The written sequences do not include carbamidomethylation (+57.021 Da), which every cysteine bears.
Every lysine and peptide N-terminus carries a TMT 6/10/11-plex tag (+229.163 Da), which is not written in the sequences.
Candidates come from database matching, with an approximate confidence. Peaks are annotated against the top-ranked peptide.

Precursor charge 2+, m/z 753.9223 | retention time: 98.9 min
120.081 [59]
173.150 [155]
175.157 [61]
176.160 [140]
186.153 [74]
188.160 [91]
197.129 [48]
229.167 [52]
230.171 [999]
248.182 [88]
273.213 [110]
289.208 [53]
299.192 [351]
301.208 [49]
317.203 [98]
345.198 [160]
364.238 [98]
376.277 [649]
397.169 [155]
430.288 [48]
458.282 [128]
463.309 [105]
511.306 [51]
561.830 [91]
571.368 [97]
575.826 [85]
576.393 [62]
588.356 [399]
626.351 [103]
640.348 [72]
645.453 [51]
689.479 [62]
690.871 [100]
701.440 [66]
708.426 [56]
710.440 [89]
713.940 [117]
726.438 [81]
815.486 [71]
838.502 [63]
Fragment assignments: {"376.277": "y1", "588.356": "y3", "701.440": "y4", "815.486": "y5", "397.169": "b1", "708.426": "b5-H3PO4", "230.171": "whole tag"}
Proposed peptide: S(+79.97)PVVNLPDK (secure)
Modified residues: phosphorylation on S1
Elemental formula: C59[13C]8H114N13[15N]2O21P
Theoretical neutral mass: 1505.8260 Da
Precursor error: +2.7 ppm
Share of listed intensity explained: 44%
Cleavages seen: 5 of 8
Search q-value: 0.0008
From protein: Aprataxin and PNK-like factor (Aplf, Q9D842)
Taxon: Mus musculus
Precursor neutral mass: 1505.830 Da

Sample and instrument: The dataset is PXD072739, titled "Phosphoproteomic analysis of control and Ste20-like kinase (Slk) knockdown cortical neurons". Material from Mus musculus was analysed. The sample: material: cultured cortical neurons; time: 14-15 days in vitro; medium: Basal Medium Eagle with B-27, FBS, glucose, L-glutamine; extract: phosphopeptide enrichment; mixed conditions: control vector (channels 126-128C) and Slk knockdown shRNA (channels 129N-131). The peptides come from proteins digested with trypsin. Instrument used: Q Exactive. Fragmentation used: HCD.